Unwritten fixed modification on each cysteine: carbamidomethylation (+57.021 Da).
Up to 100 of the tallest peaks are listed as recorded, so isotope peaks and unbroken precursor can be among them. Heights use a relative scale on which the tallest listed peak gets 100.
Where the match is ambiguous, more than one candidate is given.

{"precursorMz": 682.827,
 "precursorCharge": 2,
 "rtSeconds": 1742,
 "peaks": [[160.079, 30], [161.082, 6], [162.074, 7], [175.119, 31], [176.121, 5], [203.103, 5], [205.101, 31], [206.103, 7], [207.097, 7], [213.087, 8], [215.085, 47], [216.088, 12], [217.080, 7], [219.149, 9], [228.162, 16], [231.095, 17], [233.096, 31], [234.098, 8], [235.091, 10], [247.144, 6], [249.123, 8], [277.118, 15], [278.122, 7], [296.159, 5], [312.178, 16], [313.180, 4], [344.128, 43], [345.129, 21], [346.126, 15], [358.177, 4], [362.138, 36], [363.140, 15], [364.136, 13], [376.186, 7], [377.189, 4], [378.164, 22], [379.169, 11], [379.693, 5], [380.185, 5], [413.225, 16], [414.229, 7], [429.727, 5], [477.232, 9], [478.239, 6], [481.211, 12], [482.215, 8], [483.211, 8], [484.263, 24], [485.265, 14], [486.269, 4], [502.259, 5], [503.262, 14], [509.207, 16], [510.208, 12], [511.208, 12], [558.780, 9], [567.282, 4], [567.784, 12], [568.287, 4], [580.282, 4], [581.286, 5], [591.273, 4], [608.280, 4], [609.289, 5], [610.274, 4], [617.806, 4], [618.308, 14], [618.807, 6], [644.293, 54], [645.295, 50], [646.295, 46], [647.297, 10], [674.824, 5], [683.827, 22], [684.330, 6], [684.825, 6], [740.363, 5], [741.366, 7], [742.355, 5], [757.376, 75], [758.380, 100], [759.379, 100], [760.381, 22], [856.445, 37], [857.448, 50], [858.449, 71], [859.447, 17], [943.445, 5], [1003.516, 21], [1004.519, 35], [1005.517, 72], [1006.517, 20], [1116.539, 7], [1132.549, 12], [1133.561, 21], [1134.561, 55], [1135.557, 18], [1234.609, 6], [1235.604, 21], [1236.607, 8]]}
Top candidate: MTEFVLCATHR (0.99)
Modifications: only the fixed ones; Theoretical neutral mass: 1363.6377 Da; Backbone bonds with an ion: 9 of 10; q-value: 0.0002; Protein match: Kallikrein-1E2 (KLK1E2, Q6H321); Species: Equus caballus; Observed mass: 1363.639 Da; Residues whose order the peaks leave open: M1-T2
Ions assigned: 175.12 -> y1, 176.12 -> y1 13C, 205.10 -> a2, 206.10 -> a2 13C, 215.09 -> b2-H2O, 216.09 -> b2-H2O 13C, 233.10 -> b2, 234.10 -> b2 13C, 312.18 -> y2, 313.18 -> y2 13C, 344.13 -> b3-H2O, 345.13 -> b3-H2O 13C, 358.18 -> int. EFV-H2O, 362.14 -> b3, 363.14 -> b3 13C, 376.19 -> int. EFV, 378.16 -> int. TEF, 379.17 -> int. TEF 13C, 413.23 -> y3, 414.23 -> y3 13C, 477.23 -> int. TEFV, 481.21 -> a4, 482.22 -> a4 13C, 484.26 -> y4, 485.27 -> y4 13C, 486.27 -> y4 13C2, 502.26 -> y8++, 509.21 -> b4, 580.28 -> a5, 608.28 -> b5, 644.29 -> y5, 757.38 -> y6, 856.45 -> y7, 1003.52 -> y8, 1132.55 -> y9

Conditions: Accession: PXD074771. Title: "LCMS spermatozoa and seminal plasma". Sample organism: Equus caballus. Paired proteomic comparison of seminal plasma and spermatozoa fractions obtained from the same ejaculates of adult stallions. The aim is to compare abundance-based functional specialization between the two semen compartments. The sample: material: spermatozoa (semen pellet). The protease here was trypsin. Instrument = Q Exactive HF; fragmentation = HCD.